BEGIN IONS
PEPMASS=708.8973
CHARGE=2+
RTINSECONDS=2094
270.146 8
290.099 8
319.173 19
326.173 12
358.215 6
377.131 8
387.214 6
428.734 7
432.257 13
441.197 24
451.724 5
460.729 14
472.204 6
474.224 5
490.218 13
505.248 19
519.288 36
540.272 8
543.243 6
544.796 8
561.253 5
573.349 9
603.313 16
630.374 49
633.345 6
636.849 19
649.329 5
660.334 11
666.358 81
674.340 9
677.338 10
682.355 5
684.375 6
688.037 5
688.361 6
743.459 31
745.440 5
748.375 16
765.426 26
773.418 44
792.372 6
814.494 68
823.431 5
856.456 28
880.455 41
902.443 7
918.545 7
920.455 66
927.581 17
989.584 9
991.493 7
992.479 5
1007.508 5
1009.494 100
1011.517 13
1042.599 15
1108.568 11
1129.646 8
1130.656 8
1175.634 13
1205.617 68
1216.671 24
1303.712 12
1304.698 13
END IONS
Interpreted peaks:
573.35,y4+
630.37,y5+
743.46,y6+
814.49,y7+
927.58,y8+
1042.60,y9+
1129.65,y10+
1216.67,y11+
1303.71,y12+
490.22,b5+
674.34,b7+
270.15,b3-H2O+
472.20,b5-H2O+
290.10,internal SSD
377.13,internal SSSD
1130.66,y10+ isotope
What it could be: {"LSSSDIALGWLVR": "almost certain"}
Explained intensity: 25%
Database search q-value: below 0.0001
Order not shown by the fragments: W10-R13

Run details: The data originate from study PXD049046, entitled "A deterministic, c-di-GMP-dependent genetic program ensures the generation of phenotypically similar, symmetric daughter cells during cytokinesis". The origin of the sample is Myxococcus xanthus. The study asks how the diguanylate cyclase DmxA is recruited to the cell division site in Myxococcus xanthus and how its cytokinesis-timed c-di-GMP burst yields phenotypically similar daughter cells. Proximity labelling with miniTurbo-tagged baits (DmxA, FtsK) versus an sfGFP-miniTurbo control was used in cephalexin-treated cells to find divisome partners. The sample: material: cells; treatment: biotin 100 µM and cephalexin 35 µg/ml; time: 4 h; medium: 1% CTT liquid medium; extract: streptavidin enrichment of biotinylated proteins, on-bead tryptic digest. Enzymatic digestion was performed using trypsin. Fragmentation by HCD; spectra measured on Orbitrap Exploris 480.